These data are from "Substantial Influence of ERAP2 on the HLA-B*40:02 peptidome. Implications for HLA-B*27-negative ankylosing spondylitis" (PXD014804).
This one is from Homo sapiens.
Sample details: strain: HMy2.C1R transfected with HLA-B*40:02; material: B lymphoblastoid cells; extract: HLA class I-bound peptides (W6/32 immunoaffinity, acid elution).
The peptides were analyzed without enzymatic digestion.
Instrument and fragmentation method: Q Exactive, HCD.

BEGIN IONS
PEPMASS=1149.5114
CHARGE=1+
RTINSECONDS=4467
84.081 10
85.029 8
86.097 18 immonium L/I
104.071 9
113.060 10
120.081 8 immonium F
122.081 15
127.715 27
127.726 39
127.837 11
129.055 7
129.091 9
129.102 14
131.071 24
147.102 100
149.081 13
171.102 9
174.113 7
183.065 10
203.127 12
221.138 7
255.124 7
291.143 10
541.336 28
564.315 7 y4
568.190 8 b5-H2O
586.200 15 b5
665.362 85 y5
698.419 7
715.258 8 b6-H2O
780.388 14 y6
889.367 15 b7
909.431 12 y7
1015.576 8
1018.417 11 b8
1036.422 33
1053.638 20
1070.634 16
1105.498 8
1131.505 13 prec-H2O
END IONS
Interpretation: (-17.03)-QEEDTFREL [99%]
Modified residues: cyclisation to pyroglutamate on the N-terminus | Elemental formula: C49H72N12O20 | Intensity explained: 31% | Precursor neutral mass: 1148.504 Da